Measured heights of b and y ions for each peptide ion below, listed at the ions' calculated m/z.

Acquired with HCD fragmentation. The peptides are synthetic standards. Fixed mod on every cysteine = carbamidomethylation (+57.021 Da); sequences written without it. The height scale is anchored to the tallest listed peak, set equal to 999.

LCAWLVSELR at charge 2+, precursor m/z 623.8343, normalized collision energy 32
175.119 Th, 80 y1
274.122 Th, 489 b2
288.203 Th, 180 y2
345.159 Th, 335 b3
417.246 Th, 36 y3
451.758 Th, 4 y7²⁺
504.278 Th, 333 y4
531.238 Th, 123 b4
567.292 Th, 14 y9²⁺
603.346 Th, 570 y5
644.323 Th, 31 b5
716.430 Th, 679 y6
743.391 Th, 9 b6
902.509 Th, 615 y7
973.547 Th, 999 y8
1133.577 Th, 104 y9

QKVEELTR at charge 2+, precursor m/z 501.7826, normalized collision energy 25
175.119 Th, 83 y1
257.161 Th, 63 b2
276.167 Th, 133 y2
356.229 Th, 156 b3
373.706 Th, 31 y6²⁺
389.251 Th, 256 y3
437.753 Th, 145 y7²⁺
485.272 Th, 27 b4
518.293 Th, 313 y4
647.336 Th, 607 y5
746.404 Th, 999 y6

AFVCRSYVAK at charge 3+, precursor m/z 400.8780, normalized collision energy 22
147.113 Th, 26 y1
218.150 Th, 24 y2
219.113 Th, 91 b2
317.218 Th, 8 y3
317.660 Th, 1 b5²⁺
318.181 Th, 5 b3
361.176 Th, 1 b6²⁺
362.211 Th, 10 y6²⁺
442.226 Th, 164 y7²⁺
480.282 Th, 3 y4
491.761 Th, 999 y8²⁺
565.295 Th, 260 y9²⁺
567.314 Th, 4 y5
721.345 Th, 1 b6
723.415 Th, 1 y6
883.445 Th, 3 y7
884.408 Th, 3 b7
983.477 Th, 5 b8

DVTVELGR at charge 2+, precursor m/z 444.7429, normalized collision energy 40
175.119 Th, 366 y1
215.103 Th, 274 b2
232.140 Th, 168 y2
316.150 Th, 76 b3
345.224 Th, 553 y3
474.267 Th, 863 y4
573.336 Th, 442 y5
674.383 Th, 999 y6

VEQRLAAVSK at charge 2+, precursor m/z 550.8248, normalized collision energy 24
147.113 Th, 193 y1
229.118 Th, 33 b2
234.145 Th, 592 y2
333.213 Th, 92 y3
384.722 Th, 28 b7²⁺
404.250 Th, 74 y4
434.256 Th, 23 b8²⁺
436.769 Th, 999 y8²⁺
477.772 Th, 28 b9²⁺
501.291 Th, 69 y9²⁺
697.399 Th, 87 b6
768.436 Th, 204 b7
867.505 Th, 791 b8
872.531 Th, 27 y8
954.537 Th, 362 b9

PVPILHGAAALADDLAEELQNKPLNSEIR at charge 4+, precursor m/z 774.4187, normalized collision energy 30
175.119 Th, 57 y1
197.128 Th, 579 b2
288.203 Th, 65 y2
294.181 Th, 20 b3
393.237 Th, 29 b8²⁺
414.732 Th, 23 y7²⁺
428.756 Th, 47 b9²⁺
464.274 Th, 106 b10²⁺
504.278 Th, 38 y4
520.816 Th, 45 b11²⁺
599.831 Th, 25 y10²⁺
618.321 Th, 34 y5
656.373 Th, 84 y11²⁺
671.362 Th, 122 b14²⁺
720.894 Th, 88 y12²⁺
731.405 Th, 130 y6
756.406 Th, 50 b22³⁺
785.415 Th, 193 y13²⁺
794.415 Th, 34 y22³⁺
820.934 Th, 291 y14²⁺
828.457 Th, 360 y7
859.109 Th, 121 y24³⁺
877.476 Th, 120 y15²⁺
896.803 Th, 87 y25³⁺
927.541 Th, 128 b10
934.989 Th, 100 y16²⁺
936.491 Th, 31 b27³⁺
956.552 Th, 90 y8
966.849 Th, 999 y27³⁺
992.503 Th, 235 y17²⁺
1028.021 Th, 237 y18²⁺
1040.625 Th, 74 b11
1070.595 Th, 62 y9
1084.563 Th, 79 y19²⁺
1120.082 Th, 74 y20²⁺
1155.600 Th, 74 y21²⁺
1191.119 Th, 51 y22²⁺
1198.654 Th, 50 y10
1219.630 Th, 115 y23²⁺
1288.159 Th, 54 y24²⁺
1311.738 Th, 28 y11
1341.716 Th, 27 b14

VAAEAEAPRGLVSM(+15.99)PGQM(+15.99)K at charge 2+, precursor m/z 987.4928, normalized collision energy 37
147.113 Th, 238 y1
171.113 Th, 999 b2
242.150 Th, 775 b3
294.148 Th, 667 y2
371.193 Th, 540 b4
571.272 Th, 172 b6
576.281 Th, 714 y5
642.309 Th, 199 b7
895.463 Th, 311 b9
1065.569 Th, 553 b11
1164.637 Th, 895 b12
1251.669 Th, 990 b13
1398.705 Th, 584 b14

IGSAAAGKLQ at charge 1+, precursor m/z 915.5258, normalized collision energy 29
147.076 Th, 22 y1
258.145 Th, 23 b3
260.160 Th, 97 y2
329.182 Th, 38 b4
388.255 Th, 239 y3
400.219 Th, 139 b5
445.277 Th, 467 y4
471.256 Th, 174 b6
516.314 Th, 298 y5
528.278 Th, 125 b7
587.351 Th, 159 y6
656.373 Th, 567 b8
658.388 Th, 53 y7
745.420 Th, 67 y8
769.457 Th, 999 b9
802.442 Th, 62 y9

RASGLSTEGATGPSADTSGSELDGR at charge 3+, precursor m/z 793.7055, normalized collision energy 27
175.119 Th, 26 y1
228.146 Th, 32 b2
232.140 Th, 354 y2
315.178 Th, 26 b3
347.167 Th, 174 y3
372.199 Th, 16 b4
401.706 Th, 46 b8²⁺
430.217 Th, 237 b9²⁺
460.251 Th, 149 y4
465.736 Th, 145 b10²⁺
485.283 Th, 199 b5
516.259 Th, 181 b11²⁺
544.770 Th, 109 b12²⁺
572.315 Th, 140 b6
589.294 Th, 121 y5
593.297 Th, 60 b13²⁺
636.813 Th, 52 b14²⁺
646.292 Th, 999 y13²⁺
672.331 Th, 73 b15²⁺
673.363 Th, 133 b7
674.802 Th, 585 y14²⁺
676.326 Th, 203 y6
725.326 Th, 247 y15²⁺
729.845 Th, 53 b16²⁺
733.348 Th, 666 y7
780.368 Th, 146 b17²⁺
789.356 Th, 35 y17²⁺
802.405 Th, 375 b8
820.380 Th, 594 y8
823.884 Th, 18 b18²⁺
852.395 Th, 16 b19²⁺
853.877 Th, 14 y18²⁺
859.427 Th, 348 b9
904.401 Th, 16 y19²⁺
921.427 Th, 498 y9
930.464 Th, 758 b10
960.432 Th, 22 b21²⁺
1031.512 Th, 774 b11
1036.454 Th, 784 y10
1088.533 Th, 740 b12
1107.491 Th, 282 y11
1194.523 Th, 161 y12
1272.618 Th, 51 b14
1291.576 Th, 569 y13
1343.655 Th, 49 b15
1348.598 Th, 265 y14
1449.645 Th, 99 y15
1458.682 Th, 39 b16
1559.730 Th, 13 b17
1577.704 Th, 22 y17

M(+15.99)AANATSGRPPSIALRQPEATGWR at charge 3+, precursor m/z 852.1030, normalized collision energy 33
175.119 Th, 511 y1
219.080 Th, 270 b2
290.117 Th, 194 b3
404.160 Th, 73 b4
408.704 Th, 55 y7²⁺
418.220 Th, 53 y3
475.197 Th, 118 b5
519.267 Th, 34 y4
550.783 Th, 53 y9²⁺
590.305 Th, 351 y5
607.325 Th, 52 y10²⁺
791.428 Th, 73 y14²⁺
805.925 Th, 99 b16²⁺
816.400 Th, 906 y7
839.955 Th, 999 y15²⁺
869.954 Th, 86 b17²⁺
876.399 Th, 85 b9
944.458 Th, 313 y8
983.002 Th, 96 b19²⁺
990.032 Th, 61 y18²⁺
1040.556 Th, 64 y19²⁺
1069.045 Th, 51 b21²⁺
1097.555 Th, 75 b22²⁺

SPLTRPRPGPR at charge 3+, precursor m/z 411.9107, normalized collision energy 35
175.119 Th, 351 y1
185.092 Th, 509 b2
213.627 Th, 125 y4²⁺
272.172 Th, 104 y2
298.176 Th, 93 b3
329.193 Th, 50 y3
340.204 Th, 715 y6²⁺
399.224 Th, 38 b4
404.743 Th, 483 b7²⁺
418.254 Th, 93 y7²⁺
426.246 Th, 999 y4
468.778 Th, 431 y8²⁺
481.780 Th, 80 b9²⁺
525.320 Th, 699 y9²⁺
530.307 Th, 155 b10²⁺
555.325 Th, 105 b5
573.846 Th, 310 y10²⁺
679.400 Th, 63 y6